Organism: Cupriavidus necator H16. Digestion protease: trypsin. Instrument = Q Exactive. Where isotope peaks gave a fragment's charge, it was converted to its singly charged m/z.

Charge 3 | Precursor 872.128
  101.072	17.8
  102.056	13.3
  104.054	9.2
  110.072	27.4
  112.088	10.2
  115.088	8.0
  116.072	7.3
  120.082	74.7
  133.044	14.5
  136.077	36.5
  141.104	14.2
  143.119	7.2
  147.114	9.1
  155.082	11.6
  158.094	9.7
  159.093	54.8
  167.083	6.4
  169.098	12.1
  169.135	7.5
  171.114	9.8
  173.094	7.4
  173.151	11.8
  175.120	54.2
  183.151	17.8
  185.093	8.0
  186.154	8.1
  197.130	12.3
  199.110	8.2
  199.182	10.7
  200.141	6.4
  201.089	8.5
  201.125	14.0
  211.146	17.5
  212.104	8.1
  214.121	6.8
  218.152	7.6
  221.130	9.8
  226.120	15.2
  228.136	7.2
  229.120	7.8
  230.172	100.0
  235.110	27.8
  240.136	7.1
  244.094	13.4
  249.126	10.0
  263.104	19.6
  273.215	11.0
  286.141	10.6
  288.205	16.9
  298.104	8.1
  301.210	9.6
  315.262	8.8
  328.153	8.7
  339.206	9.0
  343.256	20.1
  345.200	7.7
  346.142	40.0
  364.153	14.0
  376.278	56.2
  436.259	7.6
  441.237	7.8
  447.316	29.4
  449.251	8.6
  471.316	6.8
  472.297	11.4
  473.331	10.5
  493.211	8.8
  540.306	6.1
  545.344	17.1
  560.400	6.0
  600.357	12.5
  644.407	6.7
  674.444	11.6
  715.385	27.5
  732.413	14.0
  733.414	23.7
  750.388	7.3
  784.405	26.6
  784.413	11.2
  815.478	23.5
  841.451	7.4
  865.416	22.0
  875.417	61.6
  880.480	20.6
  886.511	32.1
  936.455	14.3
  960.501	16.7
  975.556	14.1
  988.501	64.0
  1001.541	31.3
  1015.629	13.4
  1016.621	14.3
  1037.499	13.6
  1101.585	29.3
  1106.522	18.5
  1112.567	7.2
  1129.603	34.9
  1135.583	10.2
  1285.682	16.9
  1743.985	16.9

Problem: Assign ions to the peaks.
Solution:
- y1 +R, 175.120
- y2 +L, 288.205
- y5 +GSI, 545.344
- y6 +V, 644.407
- y8 +GN, 815.478
- y9 +A, 886.511
- y10 +D, 1001.541
- y11 +Q, 1129.603
- y13 +GV, 1285.682
- b1 +(tmt)-I, 343.256
- b2 +E, 472.297
- b3 +Q, 600.357
- b4 +D, 715.385
- b5 +C(cam), 875.417
- b6 +I, 988.501
- b7 +I, 1101.585
- y1-NH3, 158.094
- y11-NH3, 1112.567
- a1, 315.262
- a6, 960.501
- int DAG, 244.094
- int LDG, 286.141
- imm(Q), 101.072
- imm(E), 102.056
- imm(R-NH3), 112.088
- imm(C(cam)), 133.044
- tag ion, 230.172

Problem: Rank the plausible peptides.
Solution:
  (tmt)-IEQDC(cam)IILDGVQDAGNVGSILR (firm, 99%)

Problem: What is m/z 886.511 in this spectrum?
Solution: The peak at m/z 886.511 comes from y9, that is, the last 9 residues (AGNVGSILR), charge 1+.